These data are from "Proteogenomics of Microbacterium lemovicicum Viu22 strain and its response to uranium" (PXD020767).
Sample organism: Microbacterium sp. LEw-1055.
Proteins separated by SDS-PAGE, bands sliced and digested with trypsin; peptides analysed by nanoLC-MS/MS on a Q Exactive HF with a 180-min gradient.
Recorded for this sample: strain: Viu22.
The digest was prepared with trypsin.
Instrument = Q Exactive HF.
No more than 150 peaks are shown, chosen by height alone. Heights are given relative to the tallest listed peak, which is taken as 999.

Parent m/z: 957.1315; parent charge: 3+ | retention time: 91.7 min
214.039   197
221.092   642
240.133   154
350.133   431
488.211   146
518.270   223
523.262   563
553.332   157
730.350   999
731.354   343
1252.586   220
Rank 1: GYEVEPAASLLPAGFDPRPGDPDNSAAR
P(correct): 60%
Observed mass: 2868.373 Da
Peak identities:
ion	m/z
b2	221.092
internal PAA	240.133
b3	350.133
internal PAGFD	488.211
y5	518.270
internal PRPGD	523.262
internal PAASLL	553.332
y7	730.350
y7 13C	731.354
y12	1252.586